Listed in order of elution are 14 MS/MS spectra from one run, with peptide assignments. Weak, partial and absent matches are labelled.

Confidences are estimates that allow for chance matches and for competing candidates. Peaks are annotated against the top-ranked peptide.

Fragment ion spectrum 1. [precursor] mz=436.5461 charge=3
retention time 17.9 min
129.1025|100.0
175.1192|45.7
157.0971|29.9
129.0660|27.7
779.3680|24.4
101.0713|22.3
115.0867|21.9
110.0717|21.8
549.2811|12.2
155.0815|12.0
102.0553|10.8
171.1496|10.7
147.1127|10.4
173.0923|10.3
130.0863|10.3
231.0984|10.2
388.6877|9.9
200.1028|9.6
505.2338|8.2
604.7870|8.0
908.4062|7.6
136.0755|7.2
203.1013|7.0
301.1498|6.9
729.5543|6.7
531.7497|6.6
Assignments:
ion	m/z
internal-GA-CO	101.07
imm. E	102.06
internal-GA	129.07
a(2)	129.10
internal-AT-H2O	155.08
b(2)	157.10
internal-AT	173.09
y(1)	175.12
internal-GAA	200.10
internal-TE-CO	203.10
internal-TE	231.10
internal-GAAT	301.15
y(8)(2+)	505.23
y(9)-H2O(2+)	531.75
y(4)	549.28
y(11)(2+)	604.79
y(6)	779.37
y(7)	908.41
Assignment: VGAATETEMKDR
ID confidence: 0.98
Could also be: none
PTMs: none | Calculated monoisotopic mass: 1306.6187 Da | Precursor error: -1.7 ppm | Matched intensity: 78% | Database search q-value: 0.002 | Order not shown by the fragments: T7-E8, M9-D11

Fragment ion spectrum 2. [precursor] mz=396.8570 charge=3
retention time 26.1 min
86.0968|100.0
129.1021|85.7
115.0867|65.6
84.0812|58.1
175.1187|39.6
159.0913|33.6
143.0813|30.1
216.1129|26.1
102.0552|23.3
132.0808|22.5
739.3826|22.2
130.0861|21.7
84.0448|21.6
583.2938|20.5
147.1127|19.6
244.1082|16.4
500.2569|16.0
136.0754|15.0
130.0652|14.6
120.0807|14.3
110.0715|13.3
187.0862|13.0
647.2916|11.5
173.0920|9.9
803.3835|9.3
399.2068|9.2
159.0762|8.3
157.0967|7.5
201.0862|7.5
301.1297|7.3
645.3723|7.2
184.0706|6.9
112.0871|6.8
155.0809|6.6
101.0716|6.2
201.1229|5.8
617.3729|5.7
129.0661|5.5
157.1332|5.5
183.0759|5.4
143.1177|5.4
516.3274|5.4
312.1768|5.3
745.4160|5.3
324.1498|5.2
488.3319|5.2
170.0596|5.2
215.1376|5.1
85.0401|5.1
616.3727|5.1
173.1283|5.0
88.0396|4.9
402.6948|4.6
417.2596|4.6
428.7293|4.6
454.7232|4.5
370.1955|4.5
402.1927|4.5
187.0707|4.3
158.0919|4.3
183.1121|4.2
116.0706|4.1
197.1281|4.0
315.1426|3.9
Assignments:
ion	m/z
imm. H	110.07
imm. R-NH3	112.09
a(2)	115.09
b(2)	143.08
y(1)-NH3	158.09
imm. W	159.09
y(1)	175.12
internal-GWG	301.13
y(2)	312.18
y(5)-H2O(2+)	315.14
y(5)(2+)	324.15
y(7)-CH4SO(2+)	370.20
y(3)	399.21
y(7)(2+)	402.19
y(7)(2+) iso1	402.69
y(4)	500.26
y(5)-CH4SO	583.29
y(5)	647.29
y(7)-CH4SO	739.38
y(7)	803.38
Assignment: AAGWGVM[Oxidation]TSHR
ID confidence: 0.99
Could also be: none
PTMs: oxidation on M7 | Calculated monoisotopic mass: 1187.5506 Da | Precursor error: -1.2 ppm | Matched intensity: 34% | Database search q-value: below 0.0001 | Order not shown by the fragments: G3-W4, G5-V6

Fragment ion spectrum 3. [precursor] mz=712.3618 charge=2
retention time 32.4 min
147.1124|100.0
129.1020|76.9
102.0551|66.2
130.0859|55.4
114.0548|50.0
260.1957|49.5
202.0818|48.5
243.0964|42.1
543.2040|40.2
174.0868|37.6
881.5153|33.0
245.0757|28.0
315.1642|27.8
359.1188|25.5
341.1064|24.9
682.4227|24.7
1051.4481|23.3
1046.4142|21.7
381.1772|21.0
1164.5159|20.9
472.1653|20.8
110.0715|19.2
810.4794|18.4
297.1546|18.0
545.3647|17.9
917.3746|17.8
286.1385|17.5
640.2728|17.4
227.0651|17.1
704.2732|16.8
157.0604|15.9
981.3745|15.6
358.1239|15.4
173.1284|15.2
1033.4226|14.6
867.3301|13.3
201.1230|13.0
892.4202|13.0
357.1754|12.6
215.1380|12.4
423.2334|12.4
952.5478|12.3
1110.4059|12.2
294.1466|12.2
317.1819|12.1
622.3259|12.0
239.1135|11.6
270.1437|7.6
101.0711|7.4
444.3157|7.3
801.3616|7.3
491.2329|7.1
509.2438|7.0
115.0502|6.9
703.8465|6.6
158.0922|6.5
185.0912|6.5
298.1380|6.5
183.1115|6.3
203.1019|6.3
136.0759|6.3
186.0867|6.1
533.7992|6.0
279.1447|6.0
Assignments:
ion	m/z
imm. Q	101.07
imm. E	102.06
imm. H	110.07
b(1)	114.05
y(1)-H2O	129.10
y(1)-NH3	130.09
y(1)	147.11
internal-NA-CO	158.09
internal-NA	186.09
internal-ED-H2O	227.07
internal-HT	239.11
b(2)	243.10
internal-ED	245.08
y(2)	260.20
internal-EDN-H2O	341.11
b(3)	358.12
internal-EDN	359.12
internal-HTAI	423.23
y(4)	444.32
b(4)	472.17
y(10)(2+)	533.80
b(5)	543.20
y(5)	545.36
y(6)	682.42
p-NH3(2+)	703.85
y(7)	810.48
y(8)	881.52
y(9)	952.55
b(10)-H2O	1033.42
b(10)	1051.45
b(11)	1164.52
Assignment: [Acetyl]-AEDNAAQHTAIIK
ID confidence: 0.99
Could also be: none
PTMs: acetylation on the N-terminus | Calculated monoisotopic mass: 1422.7103 Da | Precursor error: -0.9 ppm | Matched intensity: 64% | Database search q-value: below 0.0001 | Order not shown by the fragments: none

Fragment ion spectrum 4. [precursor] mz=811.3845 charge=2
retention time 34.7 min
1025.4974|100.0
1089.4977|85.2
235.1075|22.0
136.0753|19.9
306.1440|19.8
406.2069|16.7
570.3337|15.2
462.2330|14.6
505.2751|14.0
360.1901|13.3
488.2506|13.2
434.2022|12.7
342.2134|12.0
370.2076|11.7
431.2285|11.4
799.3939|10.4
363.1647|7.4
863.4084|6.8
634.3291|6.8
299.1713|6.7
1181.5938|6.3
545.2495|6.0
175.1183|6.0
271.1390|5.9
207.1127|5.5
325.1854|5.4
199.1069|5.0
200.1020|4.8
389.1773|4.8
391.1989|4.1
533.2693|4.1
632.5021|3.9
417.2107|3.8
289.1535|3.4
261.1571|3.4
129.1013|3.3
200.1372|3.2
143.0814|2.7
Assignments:
ion	m/z
imm. Y	136.08
y(1)	175.12
internal-AAG	200.10
a(2)	207.11
b(2)	235.11
internal-AAAG	271.14
internal-AAGV	299.17
b(3)	306.14
internal-AGVP	325.19
a(5)	406.21
b(5)	434.20
a(6)	505.28
b(6)	533.27
y(11)(2+)	545.25
y(6)-CH4SO	570.33
y(6)	634.33
y(9)	863.41
y(11)-CH4SO	1025.50
y(11)	1089.50
y(13)-CH4SO	1181.59
Assignment: YAAAGVPEGGDAVM[Oxidation]AAR
ID confidence: 0.90
Could also be: none
PTMs: oxidation on M14 | Calculated monoisotopic mass: 1620.7566 Da | Precursor error: -1.3 ppm | Matched intensity: 74% | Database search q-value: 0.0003 | Order not shown by the fragments: Y1-A2, A4-G5, P7-E8, G9-D11, A12-A16

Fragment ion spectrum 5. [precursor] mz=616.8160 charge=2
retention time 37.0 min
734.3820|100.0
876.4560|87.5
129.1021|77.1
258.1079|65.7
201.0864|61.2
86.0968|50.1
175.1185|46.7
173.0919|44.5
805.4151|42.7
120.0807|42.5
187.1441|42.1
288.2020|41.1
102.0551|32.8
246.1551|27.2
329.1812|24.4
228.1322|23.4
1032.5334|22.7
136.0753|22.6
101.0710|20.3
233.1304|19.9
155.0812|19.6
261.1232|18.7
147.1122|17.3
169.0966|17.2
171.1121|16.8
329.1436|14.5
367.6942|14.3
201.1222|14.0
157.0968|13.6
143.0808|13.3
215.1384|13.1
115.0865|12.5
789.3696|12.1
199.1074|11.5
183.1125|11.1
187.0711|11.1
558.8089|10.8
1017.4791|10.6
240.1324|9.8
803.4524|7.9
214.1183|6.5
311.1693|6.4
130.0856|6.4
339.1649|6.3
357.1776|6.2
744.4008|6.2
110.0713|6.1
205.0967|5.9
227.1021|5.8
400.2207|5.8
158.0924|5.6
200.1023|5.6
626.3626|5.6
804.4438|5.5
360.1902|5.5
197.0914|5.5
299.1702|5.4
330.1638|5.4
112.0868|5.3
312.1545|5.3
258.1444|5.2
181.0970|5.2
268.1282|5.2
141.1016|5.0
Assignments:
ion	m/z
imm. E	102.06
imm. R-NH3	112.09
internal-AA-CO	115.09
internal-GV-CO	129.10
imm. Y	136.08
internal-AP-CO	141.10
internal-AA	143.08
internal-GV	157.10
y(1)-NH3	158.09
internal-AP	169.10
internal-VA	171.11
a(2)	173.09
y(1)	175.12
internal-EG	187.07
b(2)	201.09
internal-GVA	228.13
internal-AAP	240.13
y(2)	246.16
b(3)	258.11
internal-PY	261.12
internal-GVAA	299.17
a(4)	329.18
b(4)-H2O	339.16
b(4)	357.18
internal-PYV	360.19
y(6)(2+)	367.69
y(6)	734.38
y(7)	805.42
y(8)	876.46
Assignment: AEGVAAPYVEAR
ID confidence: 0.99
Could also be: none
PTMs: none | Calculated monoisotopic mass: 1231.6197 Da | Precursor error: -1.8 ppm | Matched intensity: 63% | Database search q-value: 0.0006 | Order not shown by the fragments: A1-E2, P7-E10

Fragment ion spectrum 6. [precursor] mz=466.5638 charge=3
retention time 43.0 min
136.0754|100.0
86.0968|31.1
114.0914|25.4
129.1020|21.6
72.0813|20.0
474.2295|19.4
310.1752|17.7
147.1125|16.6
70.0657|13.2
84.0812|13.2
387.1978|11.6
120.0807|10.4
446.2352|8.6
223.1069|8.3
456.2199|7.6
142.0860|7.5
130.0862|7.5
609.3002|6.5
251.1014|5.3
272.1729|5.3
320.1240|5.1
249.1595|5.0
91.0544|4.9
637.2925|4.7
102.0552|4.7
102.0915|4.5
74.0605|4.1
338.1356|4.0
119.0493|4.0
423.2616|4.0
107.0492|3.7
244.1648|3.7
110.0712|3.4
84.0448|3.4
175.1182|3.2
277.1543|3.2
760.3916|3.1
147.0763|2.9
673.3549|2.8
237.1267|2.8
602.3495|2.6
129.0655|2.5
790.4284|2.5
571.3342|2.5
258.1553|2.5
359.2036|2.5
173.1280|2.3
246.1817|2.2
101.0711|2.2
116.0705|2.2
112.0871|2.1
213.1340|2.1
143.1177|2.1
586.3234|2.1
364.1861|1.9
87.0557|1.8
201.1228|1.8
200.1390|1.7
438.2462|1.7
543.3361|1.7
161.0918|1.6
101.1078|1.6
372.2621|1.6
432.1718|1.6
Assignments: -
Assignment: no peptide assigned

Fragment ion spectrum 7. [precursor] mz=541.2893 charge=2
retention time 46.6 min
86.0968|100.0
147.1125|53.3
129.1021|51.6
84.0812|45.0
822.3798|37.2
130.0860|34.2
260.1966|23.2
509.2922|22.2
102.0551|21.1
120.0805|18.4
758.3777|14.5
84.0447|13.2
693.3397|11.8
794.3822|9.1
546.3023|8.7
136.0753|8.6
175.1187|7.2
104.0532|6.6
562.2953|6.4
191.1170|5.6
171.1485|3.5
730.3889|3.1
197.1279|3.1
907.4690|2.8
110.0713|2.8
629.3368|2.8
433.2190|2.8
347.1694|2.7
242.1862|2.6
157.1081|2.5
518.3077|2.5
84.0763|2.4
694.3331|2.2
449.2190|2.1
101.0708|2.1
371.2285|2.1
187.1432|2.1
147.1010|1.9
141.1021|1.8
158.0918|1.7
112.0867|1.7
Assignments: -
Assignment: none found

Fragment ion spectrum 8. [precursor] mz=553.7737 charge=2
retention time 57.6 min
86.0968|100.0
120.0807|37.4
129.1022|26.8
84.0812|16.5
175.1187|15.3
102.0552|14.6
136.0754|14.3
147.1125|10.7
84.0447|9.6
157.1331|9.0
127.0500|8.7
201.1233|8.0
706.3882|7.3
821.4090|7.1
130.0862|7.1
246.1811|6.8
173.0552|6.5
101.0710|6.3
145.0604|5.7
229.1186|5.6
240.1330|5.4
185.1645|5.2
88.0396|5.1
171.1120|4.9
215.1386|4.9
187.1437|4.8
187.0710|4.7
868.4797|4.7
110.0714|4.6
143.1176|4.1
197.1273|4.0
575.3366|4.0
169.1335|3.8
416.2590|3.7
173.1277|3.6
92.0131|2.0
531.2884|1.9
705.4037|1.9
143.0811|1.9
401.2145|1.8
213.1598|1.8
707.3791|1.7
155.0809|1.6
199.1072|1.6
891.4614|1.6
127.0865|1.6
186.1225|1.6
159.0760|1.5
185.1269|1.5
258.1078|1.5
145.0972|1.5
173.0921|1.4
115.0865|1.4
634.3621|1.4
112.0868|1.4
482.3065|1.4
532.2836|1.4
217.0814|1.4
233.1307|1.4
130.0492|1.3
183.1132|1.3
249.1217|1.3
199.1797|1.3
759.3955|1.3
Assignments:
ion	m/z
imm. E-H2O	84.04
imm. K-NH3	84.08
imm. L/I	86.10
imm. D	88.04
imm. E	102.06
y(1)-H2O	129.10
y(1)-NH3	130.09
a(2)	145.06
y(1)	147.11
b(2)	173.06
y(2)	246.18
y(5)	575.34
y(6)	706.39
y(7)	821.41
Assignment: GDLDMSEIVK
ID confidence: 0.99
Could also be: none
PTMs: none | Calculated monoisotopic mass: 1105.5325 Da | Precursor error: +0.3 ppm | Matched intensity: 52% | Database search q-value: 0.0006 | Order not shown by the fragments: G1-D2, S6-I8

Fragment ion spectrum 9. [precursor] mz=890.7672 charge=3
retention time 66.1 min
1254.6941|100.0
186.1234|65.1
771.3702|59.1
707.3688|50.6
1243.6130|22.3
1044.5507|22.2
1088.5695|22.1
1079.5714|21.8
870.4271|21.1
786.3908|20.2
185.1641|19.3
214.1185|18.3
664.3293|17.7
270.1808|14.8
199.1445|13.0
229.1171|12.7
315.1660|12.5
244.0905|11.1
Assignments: -
Assignment: no reliable match

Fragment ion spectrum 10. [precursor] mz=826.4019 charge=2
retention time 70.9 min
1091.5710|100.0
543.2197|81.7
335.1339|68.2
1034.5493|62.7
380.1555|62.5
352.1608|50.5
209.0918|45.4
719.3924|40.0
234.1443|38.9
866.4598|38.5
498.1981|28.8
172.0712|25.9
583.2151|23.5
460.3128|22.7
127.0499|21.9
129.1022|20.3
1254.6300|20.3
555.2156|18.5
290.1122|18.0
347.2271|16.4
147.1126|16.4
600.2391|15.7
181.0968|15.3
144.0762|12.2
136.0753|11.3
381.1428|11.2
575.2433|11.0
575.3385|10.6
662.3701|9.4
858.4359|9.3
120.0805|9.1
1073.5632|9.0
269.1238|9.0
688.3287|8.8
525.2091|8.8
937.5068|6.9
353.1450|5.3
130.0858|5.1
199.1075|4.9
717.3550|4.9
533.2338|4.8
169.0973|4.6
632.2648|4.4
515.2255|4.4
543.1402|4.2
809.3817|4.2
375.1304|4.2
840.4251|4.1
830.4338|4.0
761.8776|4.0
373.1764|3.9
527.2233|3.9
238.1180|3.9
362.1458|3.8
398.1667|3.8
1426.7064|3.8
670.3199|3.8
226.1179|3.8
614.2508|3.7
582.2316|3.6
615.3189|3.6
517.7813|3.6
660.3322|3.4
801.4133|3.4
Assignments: -
Assignment: no confident match

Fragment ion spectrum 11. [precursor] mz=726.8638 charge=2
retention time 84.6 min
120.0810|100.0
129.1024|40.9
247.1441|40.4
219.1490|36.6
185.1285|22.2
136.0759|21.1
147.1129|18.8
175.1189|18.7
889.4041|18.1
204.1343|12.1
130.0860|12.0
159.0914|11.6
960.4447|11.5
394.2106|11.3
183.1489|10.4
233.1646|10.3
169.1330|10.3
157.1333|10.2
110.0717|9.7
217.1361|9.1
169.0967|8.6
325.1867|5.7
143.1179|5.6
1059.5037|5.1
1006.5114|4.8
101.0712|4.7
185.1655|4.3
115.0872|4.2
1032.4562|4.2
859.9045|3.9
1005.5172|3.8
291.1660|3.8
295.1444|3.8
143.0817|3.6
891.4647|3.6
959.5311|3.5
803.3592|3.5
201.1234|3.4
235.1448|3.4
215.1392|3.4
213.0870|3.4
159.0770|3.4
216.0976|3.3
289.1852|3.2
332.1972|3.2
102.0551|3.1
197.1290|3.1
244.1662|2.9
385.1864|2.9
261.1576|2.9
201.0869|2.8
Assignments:
ion	m/z
imm. E	102.06
imm. F	120.08
y(1)-H2O	129.10
y(1)-NH3	130.09
y(1)	147.11
internal-AS	159.08
imm. W	159.09
internal-AP	169.10
y(2)	204.13
internal-PD	213.09
internal-ASG	216.10
a(2)	219.15
b(2)	247.14
y(3)	291.17
internal-FF	295.14
b(3)	394.21
y(8)	889.40
y(9)	960.44
y(10)	1059.50
Assignment: VFFVAPDEWASGK
ID confidence: 0.99
Could also be: none
PTMs: none | Calculated monoisotopic mass: 1451.7085 Da | Precursor error: +3.1 ppm | Matched intensity: 62% | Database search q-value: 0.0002 | Order not shown by the fragments: V1-F2, P6-A10

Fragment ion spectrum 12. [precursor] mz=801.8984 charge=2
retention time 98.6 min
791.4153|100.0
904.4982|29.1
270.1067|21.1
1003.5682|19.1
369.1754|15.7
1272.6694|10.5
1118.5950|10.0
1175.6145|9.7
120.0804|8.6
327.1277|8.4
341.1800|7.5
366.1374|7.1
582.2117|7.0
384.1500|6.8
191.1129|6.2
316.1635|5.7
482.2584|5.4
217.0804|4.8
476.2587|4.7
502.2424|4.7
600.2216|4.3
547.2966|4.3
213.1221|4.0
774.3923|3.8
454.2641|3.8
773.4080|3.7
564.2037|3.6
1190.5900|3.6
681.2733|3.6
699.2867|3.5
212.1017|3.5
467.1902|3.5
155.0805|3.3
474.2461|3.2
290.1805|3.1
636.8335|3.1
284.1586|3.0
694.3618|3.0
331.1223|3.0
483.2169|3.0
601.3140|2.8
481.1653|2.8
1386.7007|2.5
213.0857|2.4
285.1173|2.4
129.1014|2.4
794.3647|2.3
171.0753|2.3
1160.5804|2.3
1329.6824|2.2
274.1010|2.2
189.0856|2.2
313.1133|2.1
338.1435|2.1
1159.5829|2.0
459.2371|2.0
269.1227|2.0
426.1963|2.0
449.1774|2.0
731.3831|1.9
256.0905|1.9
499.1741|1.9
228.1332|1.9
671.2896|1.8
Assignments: -
Assignment: no confident match

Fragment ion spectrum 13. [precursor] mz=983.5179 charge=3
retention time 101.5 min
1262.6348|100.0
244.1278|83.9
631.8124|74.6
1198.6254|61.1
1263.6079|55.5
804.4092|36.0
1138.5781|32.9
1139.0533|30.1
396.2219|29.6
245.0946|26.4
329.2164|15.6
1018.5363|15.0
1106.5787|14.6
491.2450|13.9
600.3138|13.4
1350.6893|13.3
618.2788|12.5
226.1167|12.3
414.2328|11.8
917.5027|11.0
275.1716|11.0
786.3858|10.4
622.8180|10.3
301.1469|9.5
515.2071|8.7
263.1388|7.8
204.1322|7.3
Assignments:
ion	m/z
y(2)	204.13
b(3)-H2O	226.12
b(3)	244.13
internal-PM[Oxidation]	245.09
y(3)	275.17
b(5)-H2O	396.22
b(5)	414.23
y(5)	491.25
y(12)-H2O(2+)	622.82
y(12)(2+)	631.81
y(8)-H2O	786.39
y(8)	804.41
y(9)	917.50
y(10)	1018.54
y(12)-CH4SO	1198.63
y(12)	1262.63
Assignment: TAAIGLLDSKPQTFGSVPM[Oxidation]TIEAISEAGK
ID confidence: 0.90
Could also be: none
PTMs: oxidation on M19 | Calculated monoisotopic mass: 2947.5212 Da | Precursor error: +3.6 ppm | Matched intensity: 71% | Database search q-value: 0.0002 | Order not shown by the fragments: T1-A3, I4-G5, L6-V17, P18-M19, E22-I24, S25-E26, G28-K29

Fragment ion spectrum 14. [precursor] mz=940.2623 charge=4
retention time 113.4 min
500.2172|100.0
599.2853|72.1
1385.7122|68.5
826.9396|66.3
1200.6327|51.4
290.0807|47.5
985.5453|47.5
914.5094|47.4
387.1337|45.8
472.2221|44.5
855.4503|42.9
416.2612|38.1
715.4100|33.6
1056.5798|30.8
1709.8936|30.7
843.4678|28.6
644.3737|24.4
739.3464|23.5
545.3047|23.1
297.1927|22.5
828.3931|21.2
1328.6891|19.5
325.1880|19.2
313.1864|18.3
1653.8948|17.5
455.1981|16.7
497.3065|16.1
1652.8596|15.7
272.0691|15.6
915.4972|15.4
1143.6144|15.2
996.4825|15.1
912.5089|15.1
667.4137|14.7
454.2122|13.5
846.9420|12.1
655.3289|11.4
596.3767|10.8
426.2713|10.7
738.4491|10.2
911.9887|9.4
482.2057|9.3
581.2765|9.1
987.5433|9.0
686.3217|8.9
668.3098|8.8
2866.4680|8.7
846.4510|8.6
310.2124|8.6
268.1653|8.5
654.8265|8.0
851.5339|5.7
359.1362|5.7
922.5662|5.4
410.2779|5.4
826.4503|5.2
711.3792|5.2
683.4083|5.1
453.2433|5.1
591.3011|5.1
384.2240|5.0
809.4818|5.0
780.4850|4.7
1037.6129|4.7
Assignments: -
Assignment: not identified

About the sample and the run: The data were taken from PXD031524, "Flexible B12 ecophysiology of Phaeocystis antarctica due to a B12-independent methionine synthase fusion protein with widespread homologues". The sample comes from Phaeocystis antarctica. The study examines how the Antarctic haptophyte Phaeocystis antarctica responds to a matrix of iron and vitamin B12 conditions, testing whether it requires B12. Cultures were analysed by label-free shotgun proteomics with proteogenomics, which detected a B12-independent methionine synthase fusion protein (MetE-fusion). Protease: trypsin. Run on Q Exactive.